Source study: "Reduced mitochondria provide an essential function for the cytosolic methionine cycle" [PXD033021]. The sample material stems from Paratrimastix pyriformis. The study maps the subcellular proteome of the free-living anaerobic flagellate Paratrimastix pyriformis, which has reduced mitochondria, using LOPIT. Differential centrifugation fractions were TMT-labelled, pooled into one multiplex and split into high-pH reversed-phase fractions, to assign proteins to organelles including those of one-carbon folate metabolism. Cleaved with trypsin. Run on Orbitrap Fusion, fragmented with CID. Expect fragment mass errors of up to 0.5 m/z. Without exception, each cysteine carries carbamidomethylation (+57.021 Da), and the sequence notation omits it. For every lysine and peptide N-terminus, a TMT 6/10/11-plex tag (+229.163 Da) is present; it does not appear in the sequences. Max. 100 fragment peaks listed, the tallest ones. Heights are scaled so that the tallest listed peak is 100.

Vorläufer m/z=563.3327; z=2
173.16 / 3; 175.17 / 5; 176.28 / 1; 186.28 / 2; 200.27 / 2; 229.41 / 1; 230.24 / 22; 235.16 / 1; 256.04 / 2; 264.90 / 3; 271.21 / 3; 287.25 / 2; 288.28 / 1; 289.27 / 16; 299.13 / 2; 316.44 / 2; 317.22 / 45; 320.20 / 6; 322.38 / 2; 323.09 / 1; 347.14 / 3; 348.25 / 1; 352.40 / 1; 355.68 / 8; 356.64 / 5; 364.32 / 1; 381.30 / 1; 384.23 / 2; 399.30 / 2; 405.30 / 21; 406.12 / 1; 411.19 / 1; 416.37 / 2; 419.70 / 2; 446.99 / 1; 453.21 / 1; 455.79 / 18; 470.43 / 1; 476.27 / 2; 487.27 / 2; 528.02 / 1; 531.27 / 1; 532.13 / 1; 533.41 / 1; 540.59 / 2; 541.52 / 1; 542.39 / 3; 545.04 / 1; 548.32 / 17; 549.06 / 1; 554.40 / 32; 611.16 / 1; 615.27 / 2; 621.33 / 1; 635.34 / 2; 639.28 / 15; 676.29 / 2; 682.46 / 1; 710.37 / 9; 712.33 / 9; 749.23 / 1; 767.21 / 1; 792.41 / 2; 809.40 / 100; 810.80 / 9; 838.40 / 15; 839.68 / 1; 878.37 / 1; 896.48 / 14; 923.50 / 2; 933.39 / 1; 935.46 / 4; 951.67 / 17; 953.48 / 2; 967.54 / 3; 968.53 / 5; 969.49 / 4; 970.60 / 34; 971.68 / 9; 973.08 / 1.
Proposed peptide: SPPQAQLR (almost certain, 99%)
Molecular formula: C46[13C]4H85N14[15N]O14 | Monoisotopic mass: 1124.6505 Da | Mass error: +0.3 ppm | Explained intensity: 55% | Taxon: Paratrimastix pyriformis | Observed mass: 1124.651 Da
Peak annotations: 175.17: y1 | 271.21: y2-NH3 | 289.27: a1 | 317.22: b1 | 405.30: y7++ | 554.40: p-H2O++ | 615.27: y5 | 639.28: b4 | 710.37: b5 | 712.33: y6 | 792.41: y7-NH3 | 809.40: y7 | 838.40: b6 | 923.50: a7 | 951.67: b7